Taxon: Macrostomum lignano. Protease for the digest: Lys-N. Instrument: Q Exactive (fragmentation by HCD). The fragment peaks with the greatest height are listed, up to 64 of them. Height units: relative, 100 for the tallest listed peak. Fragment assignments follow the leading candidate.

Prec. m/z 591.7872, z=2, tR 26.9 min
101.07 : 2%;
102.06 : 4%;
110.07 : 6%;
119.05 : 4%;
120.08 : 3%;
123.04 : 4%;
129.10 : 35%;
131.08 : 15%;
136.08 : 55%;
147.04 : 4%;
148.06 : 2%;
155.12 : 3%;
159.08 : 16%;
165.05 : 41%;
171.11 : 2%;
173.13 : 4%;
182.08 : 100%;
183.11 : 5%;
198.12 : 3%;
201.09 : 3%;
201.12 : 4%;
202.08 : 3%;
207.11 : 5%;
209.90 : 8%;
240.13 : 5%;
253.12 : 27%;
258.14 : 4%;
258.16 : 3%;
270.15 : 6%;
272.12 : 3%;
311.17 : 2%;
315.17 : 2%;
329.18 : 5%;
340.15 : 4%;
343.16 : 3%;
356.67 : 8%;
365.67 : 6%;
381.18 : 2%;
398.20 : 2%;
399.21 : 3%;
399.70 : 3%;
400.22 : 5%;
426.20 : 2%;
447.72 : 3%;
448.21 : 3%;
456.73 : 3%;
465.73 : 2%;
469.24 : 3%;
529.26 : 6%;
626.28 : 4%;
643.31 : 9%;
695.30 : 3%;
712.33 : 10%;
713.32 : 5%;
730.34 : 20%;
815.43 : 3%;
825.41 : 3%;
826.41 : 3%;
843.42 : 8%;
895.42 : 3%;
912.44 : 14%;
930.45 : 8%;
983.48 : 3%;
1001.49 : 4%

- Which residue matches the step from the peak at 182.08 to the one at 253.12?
  gap=71.04; residue=alanine (A); residue mass=71.04

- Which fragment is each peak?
  182.08 y1 +Y; 253.12 y2 +A; 340.15 y3 +S; 258.14 b2 +KE; 329.18 b3 +A; 400.22 b4 +A; 529.26 b5 +E; 643.31 b6 +N; 730.34 b7 +S; 365.67 b7++; 843.42 b8 +L; 930.45 b9 +S; 465.73 b9++; 1001.49 b10 +A; 240.13 b2-H2O; 311.17 b3-H2O; 626.28 b6-NH3; 712.33 b7-H2O; 713.32 b7-NH3; 356.67 b7-H2O++; 825.41 b8-H2O; 912.44 b9-H2O; 456.73 b9-H2O++; 983.48 b10-H2O; 815.43 a8; 131.08 SA-CO internal; 159.08 SA internal; 173.13 SL-CO internal; 183.11 SL-H2O internal; 201.09 EA internal; 201.12 SL internal; 202.08 NS internal; 272.12 EAA internal; 315.17 NSL internal; 102.06 immonium E; 136.08 immonium Y

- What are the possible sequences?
  KEAAENSLSAY
Chance of being right: 0.99

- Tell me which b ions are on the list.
  b2, b3, b4, b5, b6, b7, b8, b9 and b10.

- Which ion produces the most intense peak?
  What appears at m/z 182.08 is y1, namely the last residue (Y), charge 1+.

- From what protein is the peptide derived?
  Uncharacterized protein (BOX15_Mlig021321g1, A0A267E929), residues 144 to 154 (not unique: other genes encoding it, 2).

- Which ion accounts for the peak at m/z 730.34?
  What appears at m/z 730.34 is b7, namely the first 7 residues (KEAAENS), charge 1+.